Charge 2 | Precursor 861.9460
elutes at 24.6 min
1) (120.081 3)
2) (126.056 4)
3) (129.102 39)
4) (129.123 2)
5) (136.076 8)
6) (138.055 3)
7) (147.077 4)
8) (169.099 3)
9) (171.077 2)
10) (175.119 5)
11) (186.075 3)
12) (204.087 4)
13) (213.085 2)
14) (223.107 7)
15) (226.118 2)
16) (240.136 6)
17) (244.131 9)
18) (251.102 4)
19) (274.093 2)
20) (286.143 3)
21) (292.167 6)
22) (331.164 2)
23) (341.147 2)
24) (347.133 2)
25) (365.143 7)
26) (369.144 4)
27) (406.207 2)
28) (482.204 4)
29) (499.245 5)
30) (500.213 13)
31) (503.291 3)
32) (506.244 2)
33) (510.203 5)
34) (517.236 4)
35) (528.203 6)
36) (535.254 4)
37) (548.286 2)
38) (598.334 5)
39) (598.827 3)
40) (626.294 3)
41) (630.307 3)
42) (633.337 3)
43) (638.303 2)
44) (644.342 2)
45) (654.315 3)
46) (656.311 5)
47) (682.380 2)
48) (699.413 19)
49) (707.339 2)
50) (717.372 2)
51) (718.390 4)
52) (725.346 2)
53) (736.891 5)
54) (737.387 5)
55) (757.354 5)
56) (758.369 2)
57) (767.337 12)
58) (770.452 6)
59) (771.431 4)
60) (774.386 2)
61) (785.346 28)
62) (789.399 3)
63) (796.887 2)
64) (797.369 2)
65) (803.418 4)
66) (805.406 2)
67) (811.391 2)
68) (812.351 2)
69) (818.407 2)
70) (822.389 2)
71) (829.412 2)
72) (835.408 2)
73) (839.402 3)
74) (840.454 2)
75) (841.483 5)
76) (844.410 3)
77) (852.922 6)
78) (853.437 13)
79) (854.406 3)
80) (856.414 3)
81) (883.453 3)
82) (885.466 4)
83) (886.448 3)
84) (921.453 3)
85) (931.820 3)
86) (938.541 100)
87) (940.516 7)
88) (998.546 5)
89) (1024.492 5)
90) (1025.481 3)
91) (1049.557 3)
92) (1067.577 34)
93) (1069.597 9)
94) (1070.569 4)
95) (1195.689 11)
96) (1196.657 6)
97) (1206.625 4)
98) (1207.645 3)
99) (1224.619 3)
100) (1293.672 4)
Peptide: SYGGYKEPAAPVSIQR
Assignment confidence: 0.99
Elemental formula: C77H119N21O24
Calculated mass: 1721.8737 Da
Explained intensity: 56%
From protein: LIM and SH3 domain protein 1 (LASP1, Q14847)
Location: 182-197
Neutral mass: 1721.877 Da
Fragment matches: y1 175.12 | y4 503.29 | y6 699.41 | y7 770.45 | y8 841.48 | y9 938.54 | y10 1067.58 | y11 1195.69 | y11(2+) 598.33 | y14(2+) 736.89 | b2 251.10 | b4 365.14 | b5 528.20 | b6 656.31 | b7 785.35 | b10 1024.49 | b13(2+) 654.32 | y6-NH3 682.38 | y10-H2O 1049.56 | b4-H2O 347.13 | b5-H2O 510.20 | b6-H2O 638.30 | b7-H2O 767.34 | a2 223.11 | a5 500.21 | a7 757.35 | parent-NH3(2+) 853.44 | int. YK 292.17 | int. GGYK 406.21 | immonium Y 136.08 | y14(2+)+i 737.39

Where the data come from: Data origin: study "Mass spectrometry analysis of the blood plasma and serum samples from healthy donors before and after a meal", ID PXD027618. Organism(s): Homo sapiens. Conditions of this sample: material: blood serum; clinical group: healthy; extract: endogenous peptides (below 10 kDa ultrafiltrate, C18 desalted). Protease: none. MS used: Q Exactive HF.